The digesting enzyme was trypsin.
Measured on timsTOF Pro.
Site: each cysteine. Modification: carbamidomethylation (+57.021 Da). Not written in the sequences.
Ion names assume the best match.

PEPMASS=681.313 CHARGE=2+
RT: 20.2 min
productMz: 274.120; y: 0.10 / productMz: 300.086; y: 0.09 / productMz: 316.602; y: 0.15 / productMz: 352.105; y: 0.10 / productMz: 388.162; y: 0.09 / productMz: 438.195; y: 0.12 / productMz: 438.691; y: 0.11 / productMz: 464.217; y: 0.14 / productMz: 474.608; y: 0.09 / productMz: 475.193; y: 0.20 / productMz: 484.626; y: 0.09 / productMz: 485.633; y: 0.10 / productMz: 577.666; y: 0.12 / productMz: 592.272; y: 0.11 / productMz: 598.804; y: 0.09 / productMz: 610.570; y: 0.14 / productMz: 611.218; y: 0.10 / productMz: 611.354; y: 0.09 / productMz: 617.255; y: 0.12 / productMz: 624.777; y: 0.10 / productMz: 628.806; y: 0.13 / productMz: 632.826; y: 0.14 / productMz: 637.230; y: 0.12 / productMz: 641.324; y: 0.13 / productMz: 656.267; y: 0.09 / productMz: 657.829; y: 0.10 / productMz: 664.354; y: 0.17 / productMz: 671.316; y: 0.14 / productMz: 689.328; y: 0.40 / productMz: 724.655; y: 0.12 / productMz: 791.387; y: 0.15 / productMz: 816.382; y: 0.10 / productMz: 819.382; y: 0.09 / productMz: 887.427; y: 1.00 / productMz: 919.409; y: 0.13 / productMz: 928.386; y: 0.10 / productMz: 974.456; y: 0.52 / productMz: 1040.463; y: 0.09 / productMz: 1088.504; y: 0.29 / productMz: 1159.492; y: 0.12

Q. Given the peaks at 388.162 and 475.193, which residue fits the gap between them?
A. For a gap of 87.031, the match is serine (S), with residue mass 87.032.

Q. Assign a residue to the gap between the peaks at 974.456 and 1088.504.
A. Measured gap 114.048 versus residue mass 114.043: a match to asparagine (N).

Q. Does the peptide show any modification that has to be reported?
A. Nope.

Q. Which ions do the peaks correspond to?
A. b2 at 274.120, b3 at 388.162, y4 at 464.217, b4 at 475.193, y5 at 592.272, y11^2 at 624.777, b6-NH3 at 656.267, y6-H2O at 671.316, y6 at 689.328, y8 at 887.427, y9 at 974.456, y10 at 1088.504

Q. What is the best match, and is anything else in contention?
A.
* LCNSPTPQMEGK [0.99]

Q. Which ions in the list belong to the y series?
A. y4, y5, y6, y8, y9, y10 and y11.